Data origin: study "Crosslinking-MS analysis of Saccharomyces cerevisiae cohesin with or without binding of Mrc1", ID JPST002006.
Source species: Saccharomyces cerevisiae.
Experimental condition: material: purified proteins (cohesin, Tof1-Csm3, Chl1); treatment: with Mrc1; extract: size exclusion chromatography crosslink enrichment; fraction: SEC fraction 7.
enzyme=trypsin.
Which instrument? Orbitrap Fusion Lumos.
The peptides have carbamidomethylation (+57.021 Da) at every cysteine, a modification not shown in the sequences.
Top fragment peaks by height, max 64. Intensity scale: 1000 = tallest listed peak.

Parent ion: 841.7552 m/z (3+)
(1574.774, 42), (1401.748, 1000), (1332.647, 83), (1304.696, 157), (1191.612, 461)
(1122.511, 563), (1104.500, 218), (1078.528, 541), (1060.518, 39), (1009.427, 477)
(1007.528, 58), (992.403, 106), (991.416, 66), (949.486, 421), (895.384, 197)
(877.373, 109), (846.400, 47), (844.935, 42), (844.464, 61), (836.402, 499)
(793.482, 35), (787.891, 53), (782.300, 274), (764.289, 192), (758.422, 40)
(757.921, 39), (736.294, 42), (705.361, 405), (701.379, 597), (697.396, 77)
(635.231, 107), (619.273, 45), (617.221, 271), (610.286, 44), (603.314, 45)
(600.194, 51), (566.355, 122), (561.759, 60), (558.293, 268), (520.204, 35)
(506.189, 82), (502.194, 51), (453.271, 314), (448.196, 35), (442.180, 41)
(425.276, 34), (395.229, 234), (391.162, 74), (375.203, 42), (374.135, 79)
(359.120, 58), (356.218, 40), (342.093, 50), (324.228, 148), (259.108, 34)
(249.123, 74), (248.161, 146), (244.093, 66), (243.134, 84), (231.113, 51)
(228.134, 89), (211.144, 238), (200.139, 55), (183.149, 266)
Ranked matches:
#1 EFDQDFINIPLLEIMFYFTK, very high
Modifications: none; Theoretical neutral mass: 2522.2443 Da; Precursor error: -0.2 ppm; Explained intensity: 93%; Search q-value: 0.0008; Protein match: Topoisomerase 1-associated factor 1 (TOF1, P53840); Location: 276-295; Taxon: Saccharomyces cerevisiae; Measured neutral mass: 2522.244 Da
Ion assignments: 183.15 (internal-IP-CO), 200.14 (internal-IN-CO), 211.14 (internal-IP), 228.13 (internal-IN), 243.13 (internal-LE), 244.09 (internal-DQ), 248.16 (y2), 249.12 (a2), 259.11 (b2-H2O), 324.23 (internal-IPL), 356.22 (internal-LLE), 359.12 (internal-DQD), 374.14 (b3-H2O), 375.20 (internal-FIN), 391.16 (internal-FDQ), 395.23 (y3), 442.18 (internal-MFY), 453.27 (internal-PLLE), 502.19 (b4-H2O), 506.19 (internal-FDQD), 520.20 (b4), 558.29 (y4), 566.36 (internal-PLLEI), 617.22 (b5-H2O), 635.23 (b5), 697.40 (internal-PLLEIM), 701.38 (y11^2), 705.36 (y5), 757.92 (y12^2), 758.42 (y12^2 M+1), 764.29 (b6-H2O), 782.30 (b6), 836.40 (y6), 877.37 (b7-H2O), 895.38 (b7), 949.49 (y7), 991.42 (b8-H2O), 992.40 (b8-NH3), 1009.43 (b8), 1060.52 (y8-H2O), 1078.53 (y8), 1104.50 (b9-H2O), 1122.51 (b9), 1191.61 (y9), 1304.70 (y10), 1332.65 (b11), 1401.75 (y11), 1574.77 (b13)